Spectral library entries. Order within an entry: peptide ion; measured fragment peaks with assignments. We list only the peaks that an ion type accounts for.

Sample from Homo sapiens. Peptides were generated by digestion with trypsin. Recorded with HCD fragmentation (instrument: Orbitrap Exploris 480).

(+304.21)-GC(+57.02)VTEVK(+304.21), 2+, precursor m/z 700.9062
[305.214, 46] [cleaved tag]
[362.235, 29] [b1+]
[451.319, 71] [y1+]
[494.271, 14] [a2+]
[522.266, 41] [b2+]
[550.387, 34] [y2+]
[593.339, 20] [a3+]
[621.334, 32] [b3+]
[679.428, 27] [y3+]
[691.901, 12] [prec-H2O++]
[704.372, 9] [b4-H2O+]
[722.381, 25] [b4+]
[780.477, 47] [y4+]
[823.426, 11] [a5+]
[851.424, 100] [b5+]
[879.545, 14] [y5+]
[950.492, 50] [b6+]
[1039.573, 7] [y6+]
Confidence: 99%

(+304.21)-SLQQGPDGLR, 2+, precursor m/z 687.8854
[158.092, 10] [y1-NH3+]
[175.119, 41] [y1+]
[270.108, 6] [internal-GPD]
[305.214, 19] [cleaved tag]
[345.224, 100] [y3+]
[392.246, 13] [b1+]
[505.329, 9] [b2+]
[557.303, 4] [y5+]
[597.298, 8] [y6-NH3+]
[614.323, 11] [y6+]
[633.388, 18] [b3+]
[679.374, 5] [prec-NH3++]
[725.356, 5] [y7-NH3+]
[733.453, 4] [a4+]
[742.386, 6] [y7+]
[761.446, 8] [b4+]
[801.440, 4] [b5-NH3+]
[818.467, 6] [b5+]
[983.522, 8] [y9+]
[1030.546, 18] [b7+]
[1087.570, 4] [b8+]
Confidence: 99%

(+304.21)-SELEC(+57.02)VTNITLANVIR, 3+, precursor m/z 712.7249
[175.119, 22] [y1+]
[183.112, 6] [internal-VT-H2O]
[200.139, 8] [internal-NI-CO]
[201.123, 6] [internal-VT]
[215.139, 6] [internal-IT]
[216.098, 15] [internal-TN]
[228.134, 4] [internal-NI]
[232.111, 7] [internal-C(+57.02)V-CO]
[243.134, 4] [internal-EL]
[260.105, 4] [internal-C(+57.02)V]
[271.176, 5] [y2-NH3+]
[288.203, 6] [y2+]
[305.214, 11] [cleaved tag]
[392.246, 5] [b1+]
[501.313, 12] [y4+]
[521.288, 38] [b2+]
[572.350, 33] [y5+]
[606.377, 4] [a3+]
[616.359, 5] [b3-H2O+]
[634.372, 49] [b3+]
[685.434, 31] [y6+]
[735.420, 7] [a4+]
[763.414, 79] [b4+]
[786.482, 100] [y7+]
[895.450, 10] [a5+]
[899.565, 23] [y8+]
[923.445, 44] [b5+]
[996.583, 8] [y9-NH3+]
[1013.610, 29] [y9+]
[1022.513, 13] [b6+]
[1097.632, 10] [y10-NH3+]
[1105.553, 4] [b7-H2O+]
[1114.656, 33] [y10+]
[1123.561, 4] [b7+]
[1213.723, 4] [y11+]
Confidence: 99%